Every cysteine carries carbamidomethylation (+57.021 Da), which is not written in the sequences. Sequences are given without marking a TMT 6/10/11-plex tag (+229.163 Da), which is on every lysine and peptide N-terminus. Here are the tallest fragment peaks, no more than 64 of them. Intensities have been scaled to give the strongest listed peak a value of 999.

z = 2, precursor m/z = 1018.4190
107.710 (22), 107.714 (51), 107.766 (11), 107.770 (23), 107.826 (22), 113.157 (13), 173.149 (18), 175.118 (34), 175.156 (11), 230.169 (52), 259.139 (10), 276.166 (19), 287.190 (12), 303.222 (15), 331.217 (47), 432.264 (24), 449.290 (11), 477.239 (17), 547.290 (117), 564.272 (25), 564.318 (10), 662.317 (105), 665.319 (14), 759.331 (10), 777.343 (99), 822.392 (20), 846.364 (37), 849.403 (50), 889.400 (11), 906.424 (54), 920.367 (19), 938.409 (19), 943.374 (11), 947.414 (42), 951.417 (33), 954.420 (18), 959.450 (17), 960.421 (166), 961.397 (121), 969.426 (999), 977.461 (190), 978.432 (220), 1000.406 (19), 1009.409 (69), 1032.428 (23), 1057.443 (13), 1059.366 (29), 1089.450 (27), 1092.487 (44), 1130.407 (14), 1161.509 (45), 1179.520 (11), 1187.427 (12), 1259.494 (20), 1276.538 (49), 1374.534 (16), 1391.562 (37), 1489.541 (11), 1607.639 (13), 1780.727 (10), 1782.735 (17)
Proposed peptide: TTDDDS(+79.97)DAGPSTSSNTR
ID confidence: confident, 99%
Other possibilities: nothing close
PTMs: phosphorylation on S6; Chemical formula: C72[13C]4H124N22[15N]O40P; Calculated mass: 2034.8218 Da; Mass error: +0.8 ppm; Intensity explained: 75%; Bonds covered: 14 of 16; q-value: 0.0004; Source protein: Deoxynucleotidyltransferase terminal-interacting protein 2 (dnttip2, A0A8N7UZA2); Taxon: Danio rerio; Order not fixed by the main ion series: P10-S11, S14-N15
Labelled peaks: 969.426 precursor-H3PO4 2+; 977.461 y10; 961.397 b7-H3PO4; 547.290 b3; 662.317 b4; 777.343 b5; 1009.409 precursor-H2O 2+; 906.424 y9; 230.169 intact tag; 849.403 y8; 1276.538 y13-H3PO4; 331.217 b1; 1161.509 y12-H3PO4; 1092.487 y11; 1391.562 y14-H3PO4; 846.364 b6-H3PO4; 175.118 y1; 1059.366 b7; 1089.450 b9-H3PO4; 564.272 y5; 432.264 b2; 1032.428 b8-H3PO4; 1259.494 y12; 276.166 y2; 959.450 y10-H2O; 477.239 y4; 303.222 a1; 1130.407 b8; 665.319 y6; 1607.639 y16-H3PO4; 1187.427 b9; 889.400 y9-NH3; 1489.541 y14; 759.331 b5-H2O; 259.139 y2-NH3

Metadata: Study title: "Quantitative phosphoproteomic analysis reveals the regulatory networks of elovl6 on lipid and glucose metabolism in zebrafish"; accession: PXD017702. Biological source: Danio rerio. The sample: material: liver; extract: IMAC phosphopeptide enrichment; tmt mix: wild type and elovl6 knockout livers. The digest was prepared with trypsin. The peptide ions were fragmented by HCD; the mass spectrometer was Q Exactive Plus.